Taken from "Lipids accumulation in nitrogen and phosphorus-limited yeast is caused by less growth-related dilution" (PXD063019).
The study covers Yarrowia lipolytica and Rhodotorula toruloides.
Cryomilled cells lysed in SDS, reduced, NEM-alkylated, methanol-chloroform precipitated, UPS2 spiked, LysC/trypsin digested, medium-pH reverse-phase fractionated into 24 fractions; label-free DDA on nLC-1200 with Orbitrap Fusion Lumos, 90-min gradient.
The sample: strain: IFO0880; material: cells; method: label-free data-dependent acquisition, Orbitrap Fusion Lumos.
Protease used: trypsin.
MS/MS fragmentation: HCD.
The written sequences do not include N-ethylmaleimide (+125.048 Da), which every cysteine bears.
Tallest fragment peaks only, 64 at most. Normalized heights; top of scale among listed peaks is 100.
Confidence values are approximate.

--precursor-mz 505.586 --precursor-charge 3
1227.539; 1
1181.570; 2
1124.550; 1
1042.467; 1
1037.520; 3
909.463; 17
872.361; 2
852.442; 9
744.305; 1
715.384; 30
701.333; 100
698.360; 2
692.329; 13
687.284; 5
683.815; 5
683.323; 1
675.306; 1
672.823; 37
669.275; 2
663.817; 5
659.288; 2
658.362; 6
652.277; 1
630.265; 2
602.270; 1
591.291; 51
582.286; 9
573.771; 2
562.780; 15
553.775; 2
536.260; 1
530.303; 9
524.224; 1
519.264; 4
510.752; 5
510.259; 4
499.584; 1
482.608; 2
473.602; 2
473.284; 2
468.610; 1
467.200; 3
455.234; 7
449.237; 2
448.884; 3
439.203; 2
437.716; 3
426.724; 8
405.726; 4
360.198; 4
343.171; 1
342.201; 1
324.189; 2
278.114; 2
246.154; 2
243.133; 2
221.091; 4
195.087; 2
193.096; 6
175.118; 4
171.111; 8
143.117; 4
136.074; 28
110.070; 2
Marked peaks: y1 +R at 175.12, y2 +A at 246.15, y3 +N at 360.20, y4 +L at 473.28, y5 +G at 530.30, y6 +Q at 658.36, y7 +G at 715.38, y8 +H at 852.44, y8 2+ at 426.72, y9 +G at 909.46, y9 2+ at 455.23, y10 +Q at 1037.52, y10 2+ at 519.26, y11 +S at 1124.55, y11 2+ at 562.78, y12 +G at 1181.57, y12 2+ at 591.29, y13 2+ +Y at 672.82, y13 3+ at 448.88, y14 2+ +G at 701.33, b2 +IG at 171.11, b11 at 1042.47, y3-NH3 at 343.17, y7-NH3 at 698.36, y10-NH3 2+ at 510.75, y11-H2O 2+ at 553.78, y12-H2O 2+ at 582.29, y13-H2O 2+ at 663.82, y14-H2O 2+ at 692.33, a2 at 143.12, p-H2O 3+ at 499.58, GY-CO internal at 193.10, GH internal at 195.09, GY internal at 221.09, GYG internal at 278.11, imm H at 110.07, imm Y at 136.07
Best candidate: IGYGSQGHGQGLNAR
Probability: 0.99
Formula: C63H99N23O21
Theoretical neutral mass: 1513.7386 Da
Matched intensity: 88%
Bonds covered: 14 of 14
Observed mass: 1513.736 Da
Termini: one end was not made by the enzyme